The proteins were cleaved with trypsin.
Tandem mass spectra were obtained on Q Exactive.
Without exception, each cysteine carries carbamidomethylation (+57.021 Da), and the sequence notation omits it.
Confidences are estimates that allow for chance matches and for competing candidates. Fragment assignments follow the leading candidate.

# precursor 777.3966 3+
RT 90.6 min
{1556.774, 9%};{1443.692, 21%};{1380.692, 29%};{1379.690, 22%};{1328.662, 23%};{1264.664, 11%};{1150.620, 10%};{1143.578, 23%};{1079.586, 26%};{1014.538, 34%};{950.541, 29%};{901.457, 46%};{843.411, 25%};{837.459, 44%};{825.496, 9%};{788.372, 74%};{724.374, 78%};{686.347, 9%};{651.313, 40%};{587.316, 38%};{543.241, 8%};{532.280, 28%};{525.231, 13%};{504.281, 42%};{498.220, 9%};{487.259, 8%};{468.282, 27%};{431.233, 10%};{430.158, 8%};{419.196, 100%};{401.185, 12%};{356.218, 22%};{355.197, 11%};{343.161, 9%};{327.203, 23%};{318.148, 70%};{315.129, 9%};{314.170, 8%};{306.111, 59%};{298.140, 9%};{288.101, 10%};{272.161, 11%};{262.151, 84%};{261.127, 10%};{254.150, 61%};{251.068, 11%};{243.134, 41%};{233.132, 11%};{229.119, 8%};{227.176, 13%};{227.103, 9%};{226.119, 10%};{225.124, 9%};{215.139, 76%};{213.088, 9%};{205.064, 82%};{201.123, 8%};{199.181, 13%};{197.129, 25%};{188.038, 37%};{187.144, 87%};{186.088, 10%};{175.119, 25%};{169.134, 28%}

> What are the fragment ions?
{"175.119": "y1", "186.088": "NA internal", "187.144": "a2", "197.129": "b2-18", "199.181": "LL-28 internal", "201.123": "ID-28 internal", "205.064": "GM[Oxidation] internal", "215.139": "b2", "225.124": "LE-18 internal", "227.176": "LL internal", "229.119": "ID internal", "233.132": "M[Oxidation]L-28 internal", "243.134": "LE internal", "254.150": "b3-18", "261.127": "M[Oxidation]L internal", "262.151": "y2", "272.161": "b3", "288.101": "TGM[Oxidation]-18 internal", "306.111": "TGM[Oxidation] internal", "314.170": "AEL internal", "315.129": "NAE internal", "318.148": "GM[Oxidation]L internal", "343.161": "IDN internal", "355.197": "b4-64", "356.218": "LLE internal", "401.185": "b4-18", "419.196": "b4", "430.158": "DNAE internal", "431.233": "GM[Oxidation]LL internal", "468.282": "b5-64", "504.281": "y4", "532.280": "b5", "587.316": "y5-64", "651.313": "y5", "724.374": "y6-64", "788.372": "y6", "837.459": "y7-64", "843.411": "y14^2+", "901.457": "y7", "950.541": "y8-64", "1014.538": "y8", "1079.586": "y9-64", "1143.578": "y9", "1150.620": "y10-64", "1264.664": "y11-64", "1328.662": "y11", "1379.690": "y12-64", "1380.692": "y12-64 13C", "1443.692": "y12", "1556.774": "y13"}

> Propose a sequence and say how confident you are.
ITGM[Oxidation]LLEIDNAELLHM[Oxidation]LESR, probability 99%

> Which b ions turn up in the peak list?
b2, b3, b4 and b5.